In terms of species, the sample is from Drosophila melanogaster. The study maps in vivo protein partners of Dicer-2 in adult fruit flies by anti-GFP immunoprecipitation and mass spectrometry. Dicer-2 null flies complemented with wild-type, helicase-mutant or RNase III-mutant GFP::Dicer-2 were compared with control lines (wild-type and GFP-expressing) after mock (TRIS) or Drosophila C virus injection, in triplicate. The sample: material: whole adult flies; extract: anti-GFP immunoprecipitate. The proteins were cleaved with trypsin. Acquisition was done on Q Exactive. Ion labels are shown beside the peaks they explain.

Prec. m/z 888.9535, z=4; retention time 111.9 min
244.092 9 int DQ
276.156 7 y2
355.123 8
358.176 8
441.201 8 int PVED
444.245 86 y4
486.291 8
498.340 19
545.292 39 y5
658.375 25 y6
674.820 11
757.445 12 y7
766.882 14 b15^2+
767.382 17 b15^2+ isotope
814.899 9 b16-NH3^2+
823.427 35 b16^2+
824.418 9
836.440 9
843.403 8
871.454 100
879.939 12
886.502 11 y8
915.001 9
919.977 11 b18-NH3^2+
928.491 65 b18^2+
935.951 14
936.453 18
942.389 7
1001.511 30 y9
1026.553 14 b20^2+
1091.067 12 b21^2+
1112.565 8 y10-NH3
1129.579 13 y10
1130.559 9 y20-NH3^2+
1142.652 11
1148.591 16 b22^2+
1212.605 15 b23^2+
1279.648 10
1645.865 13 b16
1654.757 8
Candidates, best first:
* IATNAGATDRPAHQQLPLPVEDQQDEVLTPAEK	0.90
Modified residues: none
Explained intensity: 64%
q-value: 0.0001
Protein match: Protein cup (cup, Q9VMA3)
Protein's organism: Drosophila melanogaster
Residues whose order the peaks leave open: I1-Q15, P17-L18, P19-V20, P30-A31, E32-K33